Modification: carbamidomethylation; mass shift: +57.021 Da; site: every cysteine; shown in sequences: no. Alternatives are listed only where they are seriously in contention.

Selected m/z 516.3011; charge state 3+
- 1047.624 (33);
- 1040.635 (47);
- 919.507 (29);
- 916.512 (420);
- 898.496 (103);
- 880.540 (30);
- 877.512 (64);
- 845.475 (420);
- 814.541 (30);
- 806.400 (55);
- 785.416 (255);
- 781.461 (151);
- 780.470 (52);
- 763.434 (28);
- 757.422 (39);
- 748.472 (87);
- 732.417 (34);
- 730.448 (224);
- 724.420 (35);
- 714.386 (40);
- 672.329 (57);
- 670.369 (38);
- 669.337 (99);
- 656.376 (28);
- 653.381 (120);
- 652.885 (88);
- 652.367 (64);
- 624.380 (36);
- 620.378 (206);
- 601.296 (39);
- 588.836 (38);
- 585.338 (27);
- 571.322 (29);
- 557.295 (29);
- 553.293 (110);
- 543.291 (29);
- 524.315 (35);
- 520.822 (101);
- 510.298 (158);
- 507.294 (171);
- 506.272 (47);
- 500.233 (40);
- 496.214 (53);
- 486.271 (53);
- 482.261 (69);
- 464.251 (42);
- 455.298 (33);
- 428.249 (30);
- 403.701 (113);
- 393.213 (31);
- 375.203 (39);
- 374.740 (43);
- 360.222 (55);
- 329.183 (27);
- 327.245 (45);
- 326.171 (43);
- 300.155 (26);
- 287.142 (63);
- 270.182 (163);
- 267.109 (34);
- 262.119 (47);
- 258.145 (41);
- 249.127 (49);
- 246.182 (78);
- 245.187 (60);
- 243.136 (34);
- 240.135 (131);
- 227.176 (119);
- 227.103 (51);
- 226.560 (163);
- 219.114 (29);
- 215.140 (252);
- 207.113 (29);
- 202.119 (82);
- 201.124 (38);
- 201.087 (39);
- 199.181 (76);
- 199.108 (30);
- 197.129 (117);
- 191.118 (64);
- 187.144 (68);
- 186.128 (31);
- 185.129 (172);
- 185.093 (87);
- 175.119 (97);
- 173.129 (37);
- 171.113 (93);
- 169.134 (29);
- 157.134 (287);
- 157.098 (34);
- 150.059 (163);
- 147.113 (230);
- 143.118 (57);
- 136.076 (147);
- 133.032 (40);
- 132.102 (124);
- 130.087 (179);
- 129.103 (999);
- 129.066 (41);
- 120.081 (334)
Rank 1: EIKEAVEKLFNVK
Posterior probability: 99%
Modifications: none; Elemental formula: C71H119N17O21; Calculated mass: 1545.8766 Da; Mass error: +3.1 ppm; Intensity explained: 38%; Cleavages seen: 10 of 12; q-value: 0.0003; Source protein: Large ribosomal subunit protein uL23 (rplW, H9UD95); Measured neutral mass: 1545.881 Da; Order not shown by the fragments: E1-I2, A5-V6
Peak labels:
147.113	y1
246.182	y2
360.222	y3
507.294	y4
620.378	y5
748.472	y6
374.740	y6²⁺
877.512	y7
1047.624	y9
524.315	y9²⁺
588.836	y10²⁺
652.885	y11²⁺
243.136	b2
129.103	y1-H2O
130.087	y1-NH3
482.261	b4-H2O
553.293	b5-H2O
652.367	b6-H2O
585.338	b10-H2O²⁺
215.140	a2
510.298	precursor-H2O³⁺
300.155	internal EAV
329.183	internal KEA
375.203	internal LFN
428.249	internal KEAV
120.081	imm. F
653.381	y11²⁺ 13C

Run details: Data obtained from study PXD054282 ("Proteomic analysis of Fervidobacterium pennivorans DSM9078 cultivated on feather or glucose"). Taxon: Fervidobacterium pennivorans DSM 9078. Sample details: strain: DSM 9078; genome: CP003260. Peptides were generated by digestion with trypsin. The peptides were measured on Orbitrap Exploris 480.